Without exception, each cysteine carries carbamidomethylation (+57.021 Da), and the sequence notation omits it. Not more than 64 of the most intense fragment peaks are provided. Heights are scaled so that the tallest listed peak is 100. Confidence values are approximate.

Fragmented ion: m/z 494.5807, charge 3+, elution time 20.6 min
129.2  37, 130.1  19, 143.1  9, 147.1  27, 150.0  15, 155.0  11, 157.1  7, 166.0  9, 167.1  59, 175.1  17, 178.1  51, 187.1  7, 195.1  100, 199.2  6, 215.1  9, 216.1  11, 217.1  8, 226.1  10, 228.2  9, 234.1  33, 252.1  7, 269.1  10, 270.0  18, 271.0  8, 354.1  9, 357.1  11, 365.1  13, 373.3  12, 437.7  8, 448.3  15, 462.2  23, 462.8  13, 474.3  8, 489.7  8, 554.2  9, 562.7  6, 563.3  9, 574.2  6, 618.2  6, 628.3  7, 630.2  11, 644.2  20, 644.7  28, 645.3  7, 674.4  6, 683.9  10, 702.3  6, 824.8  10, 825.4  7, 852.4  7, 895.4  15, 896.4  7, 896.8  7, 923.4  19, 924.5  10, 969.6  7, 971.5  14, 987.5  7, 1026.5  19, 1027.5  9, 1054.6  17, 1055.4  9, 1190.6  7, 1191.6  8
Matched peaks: {"147.1": "y1 +K", "234.1": "y2 +S", "365.1": "y3 +M", "1190.6": "y11", "644.7": "y12²⁺ +P", "195.1": "b2 +GH", "175.1": "b4²⁺ +PG", "129.2": "y1-H2O", "216.1": "y2-H2O", "167.1": "a2"}
Best hit: GHPGAQIRDNAMSK - 90%
Formula: C60H100N22O20S
Theoretical neutral mass: 1480.7205 Da
Precursor mass error: -0.2 ppm
Explained intensity: 36%
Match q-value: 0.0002
Taxon: Escherichia coli
Order not fixed by the main ion series: G1-H2, A5-A11

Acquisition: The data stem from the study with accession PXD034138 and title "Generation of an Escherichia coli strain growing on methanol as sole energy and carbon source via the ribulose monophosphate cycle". The analysed material came from Escherichia coli. Conditions of this sample: material: cells. Proteolysis: trypsin. MS/MS acquired on Orbitrap Fusion Lumos. Low-resolution MS/MS; allow 0.5 m/z on fragment masses.